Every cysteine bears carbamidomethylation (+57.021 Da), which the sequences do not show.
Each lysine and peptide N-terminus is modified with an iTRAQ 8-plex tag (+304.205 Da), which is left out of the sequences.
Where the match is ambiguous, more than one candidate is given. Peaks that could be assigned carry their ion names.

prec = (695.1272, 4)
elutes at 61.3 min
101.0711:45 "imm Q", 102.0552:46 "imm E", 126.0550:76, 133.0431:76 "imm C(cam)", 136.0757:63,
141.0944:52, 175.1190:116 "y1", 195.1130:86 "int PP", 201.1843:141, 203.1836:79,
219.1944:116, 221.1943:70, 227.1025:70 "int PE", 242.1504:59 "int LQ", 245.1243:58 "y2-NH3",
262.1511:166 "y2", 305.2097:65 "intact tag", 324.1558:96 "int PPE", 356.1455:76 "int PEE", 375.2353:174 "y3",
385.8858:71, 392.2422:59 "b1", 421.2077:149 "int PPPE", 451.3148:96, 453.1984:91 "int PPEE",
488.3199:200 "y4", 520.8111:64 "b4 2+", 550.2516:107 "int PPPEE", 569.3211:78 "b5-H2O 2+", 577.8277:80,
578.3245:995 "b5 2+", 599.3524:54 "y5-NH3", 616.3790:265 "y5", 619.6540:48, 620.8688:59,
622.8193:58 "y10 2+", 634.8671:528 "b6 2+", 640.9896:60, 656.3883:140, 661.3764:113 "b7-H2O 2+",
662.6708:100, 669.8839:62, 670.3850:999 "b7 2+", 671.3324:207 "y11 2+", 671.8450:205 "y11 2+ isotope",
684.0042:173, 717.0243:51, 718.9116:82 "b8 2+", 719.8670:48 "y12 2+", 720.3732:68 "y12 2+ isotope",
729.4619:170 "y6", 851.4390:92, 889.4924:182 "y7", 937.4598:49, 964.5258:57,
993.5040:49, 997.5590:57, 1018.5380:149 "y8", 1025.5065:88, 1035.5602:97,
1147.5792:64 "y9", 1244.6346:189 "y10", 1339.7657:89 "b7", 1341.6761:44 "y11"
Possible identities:
#1 SSEKDLAPPPEECLQLISR | 99%
Molecular formula: C106[13C]14H201N31[15N]2O39S | Calculated mass: 2776.4891 Da | Matched intensity: 76% | Backbone bonds with an ion: 16 of 18 | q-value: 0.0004 | Stretches of unproven order: S2-K4

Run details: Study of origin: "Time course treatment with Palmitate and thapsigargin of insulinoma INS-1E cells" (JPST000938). The sample analysed here came from Rattus rattus. Sample conditions: material: INS-1E insulinoma cells; strain: INS-1E. The peptides result from digestion with trypsin. Spectra were recorded on LTQ Orbitrap Velos using HCD fragmentation.